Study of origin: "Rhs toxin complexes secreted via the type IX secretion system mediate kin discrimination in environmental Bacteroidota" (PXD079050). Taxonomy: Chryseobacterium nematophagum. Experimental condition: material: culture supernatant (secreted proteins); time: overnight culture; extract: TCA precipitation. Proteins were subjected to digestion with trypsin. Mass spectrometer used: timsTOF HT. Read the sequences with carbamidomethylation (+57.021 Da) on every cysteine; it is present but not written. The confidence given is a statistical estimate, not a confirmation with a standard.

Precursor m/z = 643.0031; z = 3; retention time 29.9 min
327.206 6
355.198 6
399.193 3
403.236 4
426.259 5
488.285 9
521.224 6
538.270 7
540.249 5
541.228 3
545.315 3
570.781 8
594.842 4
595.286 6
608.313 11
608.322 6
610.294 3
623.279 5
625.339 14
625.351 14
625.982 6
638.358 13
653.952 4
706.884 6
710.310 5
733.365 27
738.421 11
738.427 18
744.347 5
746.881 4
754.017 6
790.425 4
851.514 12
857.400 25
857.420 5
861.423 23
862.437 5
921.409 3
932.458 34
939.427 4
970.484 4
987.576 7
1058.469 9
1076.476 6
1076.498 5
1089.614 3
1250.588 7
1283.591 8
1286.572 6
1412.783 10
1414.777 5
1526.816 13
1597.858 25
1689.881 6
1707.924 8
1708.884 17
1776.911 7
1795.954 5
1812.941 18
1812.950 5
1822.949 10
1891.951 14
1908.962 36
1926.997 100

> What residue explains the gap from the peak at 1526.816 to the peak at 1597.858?
Peak-to-peak difference 71.042; matches alanine (A), residue mass 71.037.

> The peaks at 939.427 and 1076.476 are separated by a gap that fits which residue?
The residue mass of histidine (H) is 137.059, which matches the gap of 137.049.

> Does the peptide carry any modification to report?
No, none.

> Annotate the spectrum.
488.285 = y4 | 625.339 = y5 +H | 738.427 = y6 +L | 851.514 = y7 +L | 426.259 = y7++ | 1089.614 = y9 +TH | 545.315 = y9++ | 594.842 = y10++ +V | 638.358 = y11++ +S | 1412.783 = y12 +H | 706.884 = y12++ | 1526.816 = y13 +N | 1597.858 = y14 +A | 1812.950 = y16 +SQ | 939.427 = b9 | 1076.476 = b10 +H | 595.286 = b11++ +L | 608.313 = y5-NH3 | 790.425 = y14-H2O++ | 1707.924 = y15-H2O | 1708.884 = y15-NH3 | 1795.954 = y16-NH3 | 921.409 = b9-H2O | 1058.469 = b10-H2O | 1926.997 = prec

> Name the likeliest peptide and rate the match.
NSQANHSVTHLLHEALR
Probability: 99%
Competing matches: none in contention

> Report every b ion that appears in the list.
b9, b10 and b11.

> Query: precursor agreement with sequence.
Against the calculated m/z of 643.0013, the error is +2.8 ppm.

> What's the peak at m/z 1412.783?
m/z 1412.783 represents y12, namely the last 12 residues (HSVTHLLHEALR), charge 1+.